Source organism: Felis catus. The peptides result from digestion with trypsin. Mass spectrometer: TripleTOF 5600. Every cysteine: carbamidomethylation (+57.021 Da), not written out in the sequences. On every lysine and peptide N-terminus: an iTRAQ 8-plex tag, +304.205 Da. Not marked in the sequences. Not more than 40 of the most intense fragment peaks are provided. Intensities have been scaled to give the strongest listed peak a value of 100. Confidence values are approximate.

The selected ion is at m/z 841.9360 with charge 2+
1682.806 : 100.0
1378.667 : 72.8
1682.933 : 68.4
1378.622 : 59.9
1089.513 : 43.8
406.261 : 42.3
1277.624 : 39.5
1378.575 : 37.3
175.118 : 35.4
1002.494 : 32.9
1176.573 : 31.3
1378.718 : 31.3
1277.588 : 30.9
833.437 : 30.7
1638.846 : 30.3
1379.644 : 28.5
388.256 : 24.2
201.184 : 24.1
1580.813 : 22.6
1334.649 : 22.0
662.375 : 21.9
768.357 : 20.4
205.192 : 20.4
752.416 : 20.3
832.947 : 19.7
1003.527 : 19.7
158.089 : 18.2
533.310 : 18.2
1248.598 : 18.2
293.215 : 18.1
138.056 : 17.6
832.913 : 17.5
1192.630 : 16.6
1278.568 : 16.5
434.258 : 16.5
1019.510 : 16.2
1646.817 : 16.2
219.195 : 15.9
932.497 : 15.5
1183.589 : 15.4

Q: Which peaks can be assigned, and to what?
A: 175.118 = y1 | 1089.513 = y9 | 1176.573 = y10 | 1277.588 = y11 | 406.261 = b1 | 752.416 = b5 | 1002.494 = b7 | 158.089 = y1-NH3 | 1248.598 = b9-H2O | 832.913 = precursor-H2O^2+

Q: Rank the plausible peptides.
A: TTSSAYSYTLER
Est. probability: 99%
Lower-ranked matches: nothing close

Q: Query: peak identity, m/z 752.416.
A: The ion observed at m/z 752.416 is b5. It represents the first 5 residues (TTSSA), charge 1+.

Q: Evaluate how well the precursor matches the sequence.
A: Theoretical m/z = 841.9306, thus error = +6.5 ppm.